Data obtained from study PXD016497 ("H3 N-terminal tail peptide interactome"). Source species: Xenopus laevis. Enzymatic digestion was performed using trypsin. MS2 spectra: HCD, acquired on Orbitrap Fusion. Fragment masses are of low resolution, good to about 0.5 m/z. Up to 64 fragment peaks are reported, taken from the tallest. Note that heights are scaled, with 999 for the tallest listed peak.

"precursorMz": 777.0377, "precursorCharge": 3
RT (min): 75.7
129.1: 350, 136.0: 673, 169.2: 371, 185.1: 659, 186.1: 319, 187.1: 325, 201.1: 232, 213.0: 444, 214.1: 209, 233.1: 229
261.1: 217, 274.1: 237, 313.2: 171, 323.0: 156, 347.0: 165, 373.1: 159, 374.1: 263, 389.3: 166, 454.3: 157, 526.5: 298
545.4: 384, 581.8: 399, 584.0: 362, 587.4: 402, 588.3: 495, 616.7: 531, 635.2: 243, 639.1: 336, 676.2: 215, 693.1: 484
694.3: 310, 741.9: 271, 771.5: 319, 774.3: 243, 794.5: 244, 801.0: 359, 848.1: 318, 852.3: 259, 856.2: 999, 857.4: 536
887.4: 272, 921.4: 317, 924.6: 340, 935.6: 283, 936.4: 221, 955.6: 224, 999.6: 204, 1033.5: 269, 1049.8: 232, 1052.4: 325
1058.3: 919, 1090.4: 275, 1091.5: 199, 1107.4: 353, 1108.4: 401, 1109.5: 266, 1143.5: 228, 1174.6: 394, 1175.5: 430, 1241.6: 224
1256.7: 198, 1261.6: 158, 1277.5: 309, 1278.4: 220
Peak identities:
* 693.1 = y5
* 347.0 = y5(2+)
* 856.2 = y6 +Y
* 1052.4 = y8 +PV
* 261.1 = b5(2+)
* 1107.4 = b10
* 1277.5 = b12 +LG
* 639.1 = b12(2+)
* 921.4 = b17(2+)
* 676.2 = y5-NH3
* 955.6 = y16(2+) or y7
* 136.0 = imm(Y)
* 857.4 = y6 13C
* 1278.4 = b12 13C
Leading candidate: QGFSTREEGDLGPVYGFQWR
Assignment confidence: 0.90
Elemental formula: C105H149N29O32
Theoretical neutral mass: 2328.0923 Da
Mass error: -0.5 ppm
Intensity explained: 26%
Backbone bonds with an ion: 6 of 19
Protein's organism: Xenopus laevis
Measured neutral mass: 2328.091 Da
Order not shown by the fragments: Q1-T5, R6-D10, L11-G12, P13-V14, G16-F17, Q18-R20